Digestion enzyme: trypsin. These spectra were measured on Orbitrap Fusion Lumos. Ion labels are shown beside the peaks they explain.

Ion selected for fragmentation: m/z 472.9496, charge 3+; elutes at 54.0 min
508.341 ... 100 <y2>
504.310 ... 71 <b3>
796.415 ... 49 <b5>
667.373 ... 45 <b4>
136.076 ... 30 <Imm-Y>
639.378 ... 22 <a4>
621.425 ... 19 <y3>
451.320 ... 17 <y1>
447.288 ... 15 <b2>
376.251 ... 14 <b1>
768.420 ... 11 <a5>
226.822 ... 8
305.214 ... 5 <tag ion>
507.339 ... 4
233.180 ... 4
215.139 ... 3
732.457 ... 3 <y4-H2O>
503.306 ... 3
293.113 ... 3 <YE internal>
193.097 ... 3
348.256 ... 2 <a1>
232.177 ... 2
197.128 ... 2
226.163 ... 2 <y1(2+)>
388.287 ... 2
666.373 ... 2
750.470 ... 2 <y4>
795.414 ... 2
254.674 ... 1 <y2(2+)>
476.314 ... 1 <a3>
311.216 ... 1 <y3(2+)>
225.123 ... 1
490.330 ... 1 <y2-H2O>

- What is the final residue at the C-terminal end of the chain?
  K (lysine).

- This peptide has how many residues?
  The peptide is 8 residues long.

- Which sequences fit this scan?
  [+304.2071]-AAGYELGK[+304.2071]
Confidence: high

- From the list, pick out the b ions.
  b1, b2, b3, b4 and b5.

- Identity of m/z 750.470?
  m/z 750.470 represents y4, namely the last 4 residues (ELGK), charge 1+.

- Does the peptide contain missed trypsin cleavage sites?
  Zero missed sites.